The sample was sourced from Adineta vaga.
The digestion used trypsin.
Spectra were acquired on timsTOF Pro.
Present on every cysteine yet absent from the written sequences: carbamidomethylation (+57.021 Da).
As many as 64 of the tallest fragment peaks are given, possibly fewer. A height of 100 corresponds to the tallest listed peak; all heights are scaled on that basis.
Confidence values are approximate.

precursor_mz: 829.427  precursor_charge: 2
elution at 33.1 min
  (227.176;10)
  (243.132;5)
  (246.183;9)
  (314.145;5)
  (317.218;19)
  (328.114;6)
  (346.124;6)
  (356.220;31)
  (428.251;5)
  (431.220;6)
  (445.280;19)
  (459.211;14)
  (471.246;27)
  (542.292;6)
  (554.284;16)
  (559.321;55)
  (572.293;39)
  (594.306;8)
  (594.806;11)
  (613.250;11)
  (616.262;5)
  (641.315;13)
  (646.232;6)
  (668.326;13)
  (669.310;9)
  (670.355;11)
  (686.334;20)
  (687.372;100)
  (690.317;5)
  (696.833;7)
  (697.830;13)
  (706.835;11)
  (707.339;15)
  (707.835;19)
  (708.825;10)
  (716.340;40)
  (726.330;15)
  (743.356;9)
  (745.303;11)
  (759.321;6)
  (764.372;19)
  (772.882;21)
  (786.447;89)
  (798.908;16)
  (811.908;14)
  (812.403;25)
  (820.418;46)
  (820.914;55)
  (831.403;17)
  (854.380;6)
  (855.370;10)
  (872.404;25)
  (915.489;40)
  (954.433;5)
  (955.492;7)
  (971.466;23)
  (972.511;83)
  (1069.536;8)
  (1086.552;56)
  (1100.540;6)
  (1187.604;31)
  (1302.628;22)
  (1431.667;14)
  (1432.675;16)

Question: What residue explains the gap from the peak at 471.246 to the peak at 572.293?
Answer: Taking the difference yields 101.047, in agreement with threonine (T), residue mass 101.048.

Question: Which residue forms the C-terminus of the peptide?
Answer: K, that is, lysine.

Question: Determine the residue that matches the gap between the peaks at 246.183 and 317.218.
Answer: For a gap of 71.035, the match is alanine (A), with residue mass 71.037.

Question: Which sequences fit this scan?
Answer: LLEDTNGEVQNQAVK (very high)

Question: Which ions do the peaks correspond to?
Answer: {"b2": 227.176, "LE internal": 243.132, "y2": 246.183, "NQA internal": 314.145, "y3": 317.218, "EDT-H2O internal": 328.114, "EDT internal": 346.124, "b3": 356.220, "y4-NH3": 428.251, "y4": 445.280, "LEDT internal": 459.211, "b4": 471.246, "y5-NH3": 542.292, "b5-H2O": 554.284, "y5": 559.321, "b5": 572.293, "y11++": 594.306, "y11++ isotope": 594.806, "b6-H2O": 668.326, "b6-NH3": 669.310, "y6-NH3": 670.355, "b6": 686.334, "y6": 687.372, "y13-H2O++": 707.339, "y13-NH3++": 707.835, "y13++": 716.340, "b7-NH3": 726.330, "b7": 743.356, "y14-NH3++": 764.372, "y14++": 772.882, "y7": 786.447, "prec-H2O++": 820.418, "prec-NH3++": 820.914, "b8-H2O": 854.380, "b8-NH3": 855.370, "b8": 872.404, "y8": 915.489, "b9-NH3": 954.433, "y9-NH3": 955.492, "b9": 971.466, "y9": 972.511, "y10-NH3": 1069.536, "y10": 1086.552, "y11": 1187.604, "y12": 1302.628, "y13": 1431.667, "y13 isotope": 1432.675}

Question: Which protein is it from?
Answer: TATA-binding protein interacting (TIP20) domain-containing protein (EDS130_LOCUS3536, A0A813QZ87, Adineta ricciae), residues 57 to 71; it is shared, with other genes numbering 8.

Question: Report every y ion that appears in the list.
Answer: y2, y3, y4, y5, y6, y7, y8, y9, y10, y11, y12, y13 and y14.

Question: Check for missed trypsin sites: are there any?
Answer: None.

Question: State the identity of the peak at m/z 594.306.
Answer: m/z 594.306 is due to y11++, that is, the last 11 residues (TNGEVQNQAVK), charge 2+.